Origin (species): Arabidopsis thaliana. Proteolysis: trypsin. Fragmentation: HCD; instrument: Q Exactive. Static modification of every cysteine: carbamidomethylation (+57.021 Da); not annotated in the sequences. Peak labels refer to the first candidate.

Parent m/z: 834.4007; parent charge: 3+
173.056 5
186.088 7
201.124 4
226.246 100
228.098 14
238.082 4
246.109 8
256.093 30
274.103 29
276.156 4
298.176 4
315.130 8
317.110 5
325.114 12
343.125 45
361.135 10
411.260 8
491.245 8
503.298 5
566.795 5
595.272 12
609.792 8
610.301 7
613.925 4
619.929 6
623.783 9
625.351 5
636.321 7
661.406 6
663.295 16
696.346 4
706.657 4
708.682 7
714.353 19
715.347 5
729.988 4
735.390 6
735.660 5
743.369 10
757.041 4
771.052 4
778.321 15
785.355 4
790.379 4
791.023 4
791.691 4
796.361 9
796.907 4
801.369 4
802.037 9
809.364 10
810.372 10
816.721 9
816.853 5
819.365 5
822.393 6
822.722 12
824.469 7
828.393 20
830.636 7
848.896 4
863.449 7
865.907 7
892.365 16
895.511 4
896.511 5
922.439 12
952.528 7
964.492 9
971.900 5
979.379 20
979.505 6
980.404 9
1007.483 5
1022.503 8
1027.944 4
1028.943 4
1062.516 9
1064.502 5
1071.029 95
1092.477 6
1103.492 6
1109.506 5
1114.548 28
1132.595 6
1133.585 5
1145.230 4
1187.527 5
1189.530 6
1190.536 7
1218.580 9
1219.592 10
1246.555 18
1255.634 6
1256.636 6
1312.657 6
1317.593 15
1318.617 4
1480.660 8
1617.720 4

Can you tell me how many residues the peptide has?
It has 24 residues.

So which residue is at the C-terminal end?
Lysine (K).

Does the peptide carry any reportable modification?
Yes. Modification list: deamidation on N18.

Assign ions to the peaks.
b2 = 173.056 | int SL = 201.124 | a3 = 246.109 | b3-H2O = 256.093 | b3 = 274.103 | y2 = 276.156 | int PSL = 298.176 | int SNN[Deamidated] = 317.110 | b4-H2O = 343.125 | b4 = 361.135 | int PSLL = 411.260 | y4 = 491.245 | y11^2+ = 595.272 | y12^2+ = 623.783 | int PSLLIH = 661.406 | y6 = 663.295 | b14-H2O^2+ = 696.346 | y21^3+ = 743.369 | y7 = 778.321 | y15^2+ = 809.364 | prec-H2O^3+ = 828.393 | y16^2+ = 865.907 | y8 = 892.365 | y17^2+ = 922.439 | y19^2+ = 1022.503 | y20-NH3^2+ = 1062.516 | y20^2+ = 1071.029 | y10 = 1092.477 | y21^2+ = 1114.548 | y11 = 1189.530 | y11 13C = 1190.536 | y12 = 1246.555 | b12 = 1255.634 | b12 13C = 1256.636 | b13 = 1312.657 | y13 = 1317.593 | y14 = 1480.660 | y15 = 1617.720

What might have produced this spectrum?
{"DGTSPSLLIHYAGPLSNN[Deamidated]GDSQEK": 0.99}